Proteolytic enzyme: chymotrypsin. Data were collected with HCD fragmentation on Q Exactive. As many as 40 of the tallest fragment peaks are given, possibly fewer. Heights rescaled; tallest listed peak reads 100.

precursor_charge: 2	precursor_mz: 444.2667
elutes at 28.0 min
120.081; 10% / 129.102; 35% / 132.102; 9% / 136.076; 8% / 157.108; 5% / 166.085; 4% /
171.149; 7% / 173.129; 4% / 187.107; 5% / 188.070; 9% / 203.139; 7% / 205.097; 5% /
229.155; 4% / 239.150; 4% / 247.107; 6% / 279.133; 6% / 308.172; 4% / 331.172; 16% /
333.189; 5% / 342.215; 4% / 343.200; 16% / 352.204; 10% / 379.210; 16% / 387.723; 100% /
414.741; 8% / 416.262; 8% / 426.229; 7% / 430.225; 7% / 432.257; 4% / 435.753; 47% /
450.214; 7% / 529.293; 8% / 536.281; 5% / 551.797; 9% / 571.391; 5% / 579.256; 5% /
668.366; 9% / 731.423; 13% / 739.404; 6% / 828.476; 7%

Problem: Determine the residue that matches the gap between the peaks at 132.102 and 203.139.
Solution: For a gap of 71.037, the match is alanine (A), with residue mass 71.037.

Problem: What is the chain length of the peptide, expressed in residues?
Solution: Number of residues: 7.

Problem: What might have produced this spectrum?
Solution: RC(cam)IVRAL
Confidence in the match: high

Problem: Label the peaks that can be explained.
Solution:
ion	m/z
y1+	132.102
y2+	203.139
y3-NH3+	342.215
b5++	343.200
b3+	430.225
parent-NH3++	435.753
b4+	529.293
y5+	571.391
b5-NH3+	668.366
y6+	731.423
b6-NH3+	739.404

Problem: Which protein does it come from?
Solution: Eukaryotic translation initiation factor 3 subunit M (EIF3M, Q7L2H7), residues 206 to 212.